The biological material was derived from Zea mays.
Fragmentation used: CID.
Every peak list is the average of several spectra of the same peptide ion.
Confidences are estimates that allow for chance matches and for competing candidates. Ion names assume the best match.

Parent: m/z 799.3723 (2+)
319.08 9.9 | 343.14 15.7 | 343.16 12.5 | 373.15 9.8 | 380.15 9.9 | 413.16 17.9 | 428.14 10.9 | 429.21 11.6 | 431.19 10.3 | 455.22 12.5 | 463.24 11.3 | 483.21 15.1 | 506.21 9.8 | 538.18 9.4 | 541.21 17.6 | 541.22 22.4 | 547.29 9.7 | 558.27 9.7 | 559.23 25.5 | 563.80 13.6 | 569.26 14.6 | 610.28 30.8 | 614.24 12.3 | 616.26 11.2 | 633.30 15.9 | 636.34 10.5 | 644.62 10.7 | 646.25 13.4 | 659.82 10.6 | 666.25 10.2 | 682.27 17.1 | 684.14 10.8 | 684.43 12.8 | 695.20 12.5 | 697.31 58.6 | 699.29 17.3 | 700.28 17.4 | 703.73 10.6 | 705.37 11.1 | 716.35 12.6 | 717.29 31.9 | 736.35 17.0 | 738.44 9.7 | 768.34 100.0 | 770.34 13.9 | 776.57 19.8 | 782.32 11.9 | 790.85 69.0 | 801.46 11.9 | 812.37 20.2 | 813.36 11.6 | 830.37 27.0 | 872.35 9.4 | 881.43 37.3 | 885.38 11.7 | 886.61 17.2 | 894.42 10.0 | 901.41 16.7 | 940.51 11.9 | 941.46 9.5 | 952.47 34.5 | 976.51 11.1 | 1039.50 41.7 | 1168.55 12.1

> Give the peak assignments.
y4	463.24
y5 +M[Oxidation]	610.28
y6 +S	697.31
y7 +A	768.34
y8 +I	881.43
y9 +A	952.47
y10 +S	1039.50
y11 +E	1168.55
b3 +LND	343.16
b5 +SE	559.23
b6 +S	646.25
b7 +A	717.29
b8 +I	830.37
b9 +A	901.41
b4-NH3	413.16
b5-H2O	541.22
b7-H2O	699.29
b7-NH3	700.28
b8-H2O	812.37
b8-NH3	813.36
precursor-NH3(2+)	790.85

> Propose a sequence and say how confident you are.
* LNDSESAIASM[Oxidation]QTSK (99%)

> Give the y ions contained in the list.
y4, y5, y6, y7, y8, y9, y10 and y11.

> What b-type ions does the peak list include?
b3, b5, b6, b7, b8 and b9.

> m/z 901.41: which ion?
Ion: b9. m/z: 901.41. Corresponds to the first 9 residues (LNDSESAIA), charge 1+.

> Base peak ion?
The peak at m/z 768.34 belongs to y7, i.e. the last 7 residues (ASMQTSK), charge 1+.